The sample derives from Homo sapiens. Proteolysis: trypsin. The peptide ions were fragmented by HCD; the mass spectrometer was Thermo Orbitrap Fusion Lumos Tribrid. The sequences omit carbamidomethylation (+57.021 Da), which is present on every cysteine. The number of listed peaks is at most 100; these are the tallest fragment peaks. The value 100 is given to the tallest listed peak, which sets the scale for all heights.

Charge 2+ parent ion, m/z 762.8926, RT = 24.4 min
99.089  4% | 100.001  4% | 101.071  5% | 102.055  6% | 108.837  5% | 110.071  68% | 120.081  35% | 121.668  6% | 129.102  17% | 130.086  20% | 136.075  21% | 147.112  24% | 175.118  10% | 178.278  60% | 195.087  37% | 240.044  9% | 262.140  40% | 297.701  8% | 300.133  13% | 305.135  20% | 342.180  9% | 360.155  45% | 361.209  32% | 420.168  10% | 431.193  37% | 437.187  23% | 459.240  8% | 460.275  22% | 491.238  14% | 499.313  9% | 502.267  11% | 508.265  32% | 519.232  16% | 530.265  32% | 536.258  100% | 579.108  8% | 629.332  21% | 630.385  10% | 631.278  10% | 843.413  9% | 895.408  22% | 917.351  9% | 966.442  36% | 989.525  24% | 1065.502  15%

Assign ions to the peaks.
y1 +K (147.11); y2 +D (262.14); y3 +V (361.21); y4 +V (460.28); y6 +AV (630.39); y9 +PFD (989.53); b2 +HG (195.09); b4 +QN (437.19); b5 +V (536.26); b8 +PFD (895.41); b9 +A (966.44); b10 +V (1065.50); y1-H2O (129.10); y1-NH3 (130.09); b3-H2O (305.14); b4-NH3 (420.17); b5-NH3 (519.23); a5 (508.27); internal PFD (360.16); internal PFDA (431.19); internal PFDAVV (629.33); Q immonium (101.07); H immonium (110.07); F immonium (120.08)

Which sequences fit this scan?
HGQNVPFDAVVVDK [confident]